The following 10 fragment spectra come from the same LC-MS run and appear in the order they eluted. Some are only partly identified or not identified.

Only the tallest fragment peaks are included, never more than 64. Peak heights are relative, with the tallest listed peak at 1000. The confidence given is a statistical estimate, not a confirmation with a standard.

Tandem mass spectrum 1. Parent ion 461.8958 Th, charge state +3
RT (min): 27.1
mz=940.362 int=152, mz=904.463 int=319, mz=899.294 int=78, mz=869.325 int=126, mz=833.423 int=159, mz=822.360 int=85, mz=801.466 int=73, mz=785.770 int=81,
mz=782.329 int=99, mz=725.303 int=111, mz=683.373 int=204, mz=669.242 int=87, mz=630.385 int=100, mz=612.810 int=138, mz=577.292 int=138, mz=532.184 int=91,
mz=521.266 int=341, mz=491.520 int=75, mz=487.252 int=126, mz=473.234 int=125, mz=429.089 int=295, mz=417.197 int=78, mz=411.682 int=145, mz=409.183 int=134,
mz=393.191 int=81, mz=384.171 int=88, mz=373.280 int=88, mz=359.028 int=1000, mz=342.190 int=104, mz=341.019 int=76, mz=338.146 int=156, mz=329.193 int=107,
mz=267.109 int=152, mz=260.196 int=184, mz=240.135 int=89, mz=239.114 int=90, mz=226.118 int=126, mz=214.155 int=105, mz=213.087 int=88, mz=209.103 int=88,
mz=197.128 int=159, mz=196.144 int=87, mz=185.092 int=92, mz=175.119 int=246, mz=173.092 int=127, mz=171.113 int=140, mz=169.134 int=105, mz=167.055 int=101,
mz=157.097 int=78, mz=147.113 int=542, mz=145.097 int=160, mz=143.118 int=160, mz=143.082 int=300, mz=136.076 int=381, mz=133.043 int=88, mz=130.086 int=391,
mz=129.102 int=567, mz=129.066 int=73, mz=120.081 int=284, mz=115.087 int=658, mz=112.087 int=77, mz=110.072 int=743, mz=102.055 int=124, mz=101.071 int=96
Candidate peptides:
1. AAAEHASEEDILK [99%]
Identified fragments: H immonium = 110.072 | a(2) = 115.087 | y(1)-H2O = 129.102 | y(1) = 147.113 | y(1)-NH3 = 130.086 | y(9)++ = 521.266 | y(8) = 904.463 | b(2) = 143.082 | y(2) = 260.196 | y(7) = 833.423 | internal-AEH = 338.146 | internal-AAEH = 409.183 | E immonium = 102.055 | y(3) = 373.280 | b(8)++ = 384.171

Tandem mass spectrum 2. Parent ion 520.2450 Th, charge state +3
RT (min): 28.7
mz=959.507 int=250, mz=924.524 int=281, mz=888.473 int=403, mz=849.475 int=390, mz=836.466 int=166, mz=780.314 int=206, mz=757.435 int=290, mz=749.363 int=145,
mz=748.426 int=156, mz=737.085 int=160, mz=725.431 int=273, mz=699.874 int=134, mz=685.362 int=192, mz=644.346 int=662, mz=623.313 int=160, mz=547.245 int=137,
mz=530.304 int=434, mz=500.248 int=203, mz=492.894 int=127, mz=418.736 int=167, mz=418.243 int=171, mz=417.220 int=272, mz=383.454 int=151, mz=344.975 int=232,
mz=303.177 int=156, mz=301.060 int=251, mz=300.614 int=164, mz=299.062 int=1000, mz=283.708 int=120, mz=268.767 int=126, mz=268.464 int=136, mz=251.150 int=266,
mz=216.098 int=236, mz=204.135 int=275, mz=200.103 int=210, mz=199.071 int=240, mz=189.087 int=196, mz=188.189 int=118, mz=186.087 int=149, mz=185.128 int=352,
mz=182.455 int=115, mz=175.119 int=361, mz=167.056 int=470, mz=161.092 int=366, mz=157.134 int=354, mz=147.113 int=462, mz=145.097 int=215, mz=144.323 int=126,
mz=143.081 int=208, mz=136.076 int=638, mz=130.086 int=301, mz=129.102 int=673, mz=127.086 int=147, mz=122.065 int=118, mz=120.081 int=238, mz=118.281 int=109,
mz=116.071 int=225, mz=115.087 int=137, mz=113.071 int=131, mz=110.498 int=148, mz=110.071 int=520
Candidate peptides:
1. TNC[Carbamidomethyl]SHAMLNINQR [99%]
Identified fragments: y(5) = 644.346 | H immonium = 110.071 | y(4) = 530.304 | y(7) = 888.473 | y(1) = 175.119 | y(6) = 757.435 | y(3) = 417.220 | y(8) = 959.507 | b(2)-NH3 = 199.071 | b(2) = 216.098 | b(5)++ = 300.614 | y(2) = 303.177

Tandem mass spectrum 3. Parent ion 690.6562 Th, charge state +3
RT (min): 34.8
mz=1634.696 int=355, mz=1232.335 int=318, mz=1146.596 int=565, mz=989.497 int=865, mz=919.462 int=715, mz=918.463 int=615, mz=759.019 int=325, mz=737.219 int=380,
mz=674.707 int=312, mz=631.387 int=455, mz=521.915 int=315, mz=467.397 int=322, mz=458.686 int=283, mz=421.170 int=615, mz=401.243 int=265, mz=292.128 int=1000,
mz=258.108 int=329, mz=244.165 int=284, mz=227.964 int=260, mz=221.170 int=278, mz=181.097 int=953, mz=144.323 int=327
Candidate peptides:
1. YQEMQSSAGVAGDDLRNTK [90%]
Identified fragments: b(2) = 292.128 | y(9) = 989.497 | y(8) 13C = 919.462 | b(3) = 421.170 | y(8) = 918.463 | y(5) = 631.387

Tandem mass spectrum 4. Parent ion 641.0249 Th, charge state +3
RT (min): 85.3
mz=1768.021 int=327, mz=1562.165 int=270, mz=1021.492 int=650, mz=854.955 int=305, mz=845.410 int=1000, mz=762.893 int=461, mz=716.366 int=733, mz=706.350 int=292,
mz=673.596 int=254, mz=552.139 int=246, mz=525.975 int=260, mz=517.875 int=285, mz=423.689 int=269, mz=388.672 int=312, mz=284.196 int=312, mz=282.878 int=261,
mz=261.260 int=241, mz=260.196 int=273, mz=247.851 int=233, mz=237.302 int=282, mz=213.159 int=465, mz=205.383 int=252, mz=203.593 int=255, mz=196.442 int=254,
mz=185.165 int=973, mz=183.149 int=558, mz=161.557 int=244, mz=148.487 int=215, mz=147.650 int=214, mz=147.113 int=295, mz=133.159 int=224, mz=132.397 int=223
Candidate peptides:
1. LVALIGPHVSEAC[Carbamidomethyl]QSVLK [90%]
Identified fragments: a(2) = 185.165 | y(9) = 1021.492 | b(2) = 213.159 | y(14)++ = 762.893 | b(3) = 284.196 | y(16)++ = 854.955 | y(1) = 147.113 | y(13)++ = 706.350 | y(2) = 260.196

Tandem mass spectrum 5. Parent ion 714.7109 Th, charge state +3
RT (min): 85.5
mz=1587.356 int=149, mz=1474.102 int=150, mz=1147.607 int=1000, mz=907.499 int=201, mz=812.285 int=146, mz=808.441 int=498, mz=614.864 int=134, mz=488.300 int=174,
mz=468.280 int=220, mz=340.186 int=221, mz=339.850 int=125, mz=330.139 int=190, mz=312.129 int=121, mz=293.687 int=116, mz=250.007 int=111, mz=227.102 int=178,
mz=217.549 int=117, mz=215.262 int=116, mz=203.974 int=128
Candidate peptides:
1. NSQPTPELKPIESSFLAQR [60%]
2. another sequence or form [40%]
Identified fragments: y(10) = 1147.607 | y(7) = 808.441 | internal-PEL = 340.186 | internal-PELK = 468.280 | b(3) = 330.139 | internal-PE = 227.102 | b(3)-H2O = 312.129

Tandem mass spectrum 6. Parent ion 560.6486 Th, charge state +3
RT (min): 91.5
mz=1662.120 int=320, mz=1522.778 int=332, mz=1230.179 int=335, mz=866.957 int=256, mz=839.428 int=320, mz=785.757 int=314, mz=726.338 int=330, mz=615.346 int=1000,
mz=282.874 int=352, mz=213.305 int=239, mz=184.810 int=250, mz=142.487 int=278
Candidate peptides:
1. TESHTGLILLPITER [60%]
2. another sequence or form [40%]
Identified fragments: y(5) = 615.346 | b(7) = 726.338 | b(8) = 839.428

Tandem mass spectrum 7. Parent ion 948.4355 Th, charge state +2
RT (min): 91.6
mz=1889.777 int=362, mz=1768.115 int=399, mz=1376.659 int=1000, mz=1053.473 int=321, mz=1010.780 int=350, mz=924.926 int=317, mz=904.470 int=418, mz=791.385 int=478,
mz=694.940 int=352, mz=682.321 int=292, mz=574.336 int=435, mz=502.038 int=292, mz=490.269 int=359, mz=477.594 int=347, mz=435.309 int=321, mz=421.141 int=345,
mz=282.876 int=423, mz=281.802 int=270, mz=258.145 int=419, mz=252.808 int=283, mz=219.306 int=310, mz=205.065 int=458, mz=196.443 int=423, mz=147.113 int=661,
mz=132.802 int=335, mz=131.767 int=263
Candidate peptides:
1. M[Oxidation]GTDVTDQQLGC[Carbamidomethyl]LWQK [90%]
Identified fragments: y(11) = 1376.659 | y(1) = 147.113 | y(6) = 791.385 | b(2) = 205.065 | y(4) = 574.336 | y(2)-NH3 = 258.145 | y(7) = 904.470 | b(4) = 421.141

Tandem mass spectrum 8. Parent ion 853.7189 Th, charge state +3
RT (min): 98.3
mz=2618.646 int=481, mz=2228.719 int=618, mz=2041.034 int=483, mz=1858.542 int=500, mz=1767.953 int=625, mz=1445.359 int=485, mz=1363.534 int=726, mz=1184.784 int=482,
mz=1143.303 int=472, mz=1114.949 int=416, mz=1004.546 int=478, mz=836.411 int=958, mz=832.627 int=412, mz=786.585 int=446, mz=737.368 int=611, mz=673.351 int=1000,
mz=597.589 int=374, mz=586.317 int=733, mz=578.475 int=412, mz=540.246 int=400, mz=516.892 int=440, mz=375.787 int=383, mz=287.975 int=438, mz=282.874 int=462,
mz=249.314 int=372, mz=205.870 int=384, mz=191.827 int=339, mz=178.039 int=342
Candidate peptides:
1. TPNTPSEFEDDEYVVYSPDQVK [60%]
2. another sequence or form [40%]
Identified fragments: y(6) = 673.351 | y(7) = 836.411 | y(5) = 586.317

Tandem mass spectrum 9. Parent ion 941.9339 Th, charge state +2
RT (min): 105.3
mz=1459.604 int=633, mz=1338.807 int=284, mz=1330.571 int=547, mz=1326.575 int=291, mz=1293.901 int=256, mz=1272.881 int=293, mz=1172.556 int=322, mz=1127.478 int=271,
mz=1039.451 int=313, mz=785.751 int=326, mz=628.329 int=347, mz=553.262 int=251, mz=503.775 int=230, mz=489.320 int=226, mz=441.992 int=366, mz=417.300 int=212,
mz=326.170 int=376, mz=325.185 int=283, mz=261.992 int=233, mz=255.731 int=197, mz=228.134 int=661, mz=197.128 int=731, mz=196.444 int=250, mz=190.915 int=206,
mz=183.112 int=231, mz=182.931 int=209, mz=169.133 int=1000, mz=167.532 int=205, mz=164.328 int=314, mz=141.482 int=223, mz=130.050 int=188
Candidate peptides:
1. INPVEGFSANWDYENK [90%]
Identified fragments: b(2) = 228.134 | y(12) = 1459.604 | y(11) = 1330.571 | internal-PVE = 326.170 | y(8) = 1039.451 | b(3) = 325.185 | y(4) = 553.262

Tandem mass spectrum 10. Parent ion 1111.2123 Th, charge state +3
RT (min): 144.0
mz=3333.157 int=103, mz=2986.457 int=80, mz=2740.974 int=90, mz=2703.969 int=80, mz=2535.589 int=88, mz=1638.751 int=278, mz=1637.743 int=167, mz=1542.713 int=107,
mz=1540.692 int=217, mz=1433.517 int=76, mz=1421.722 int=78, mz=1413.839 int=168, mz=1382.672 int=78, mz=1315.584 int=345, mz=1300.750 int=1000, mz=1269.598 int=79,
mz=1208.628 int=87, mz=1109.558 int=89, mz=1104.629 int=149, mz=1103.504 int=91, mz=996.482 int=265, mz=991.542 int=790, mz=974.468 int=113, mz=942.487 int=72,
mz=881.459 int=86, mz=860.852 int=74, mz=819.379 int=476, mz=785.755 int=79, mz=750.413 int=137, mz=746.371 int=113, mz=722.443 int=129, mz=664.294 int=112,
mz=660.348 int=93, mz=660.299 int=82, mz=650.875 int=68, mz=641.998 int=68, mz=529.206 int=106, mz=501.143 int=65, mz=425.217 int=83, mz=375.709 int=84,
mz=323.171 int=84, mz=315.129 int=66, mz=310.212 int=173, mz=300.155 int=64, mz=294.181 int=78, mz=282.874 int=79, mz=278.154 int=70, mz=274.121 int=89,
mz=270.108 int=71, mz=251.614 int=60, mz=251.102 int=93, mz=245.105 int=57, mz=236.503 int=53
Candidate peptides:
1. LC[Carbamidomethyl]PPVSGQALMDLVVNPPQPDEPSYTTFMK [90%]
Identified fragments: y(14)++ = 819.379 | y(11) = 1315.584 | y(14) 13C = 1638.751 | y(13) = 1540.692 | y(14) = 1637.743 | y(8) = 974.468 | internal-PPQPDE = 664.294 | y(9) = 1103.504 | b(2) = 274.121 | internal-PPQ = 323.171 | y(3) = 425.217 | b(12) = 1269.598 | b(13) = 1382.672 | internal-PPV = 294.181 | y(2) = 278.154

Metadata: Sample species: Sparus aurata. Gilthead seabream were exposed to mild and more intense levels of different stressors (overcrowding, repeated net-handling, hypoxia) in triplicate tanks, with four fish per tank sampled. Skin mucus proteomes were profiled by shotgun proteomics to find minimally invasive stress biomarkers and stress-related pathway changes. The enzyme used for digestion was trypsin. What were the spectra measured on? Q Exactive.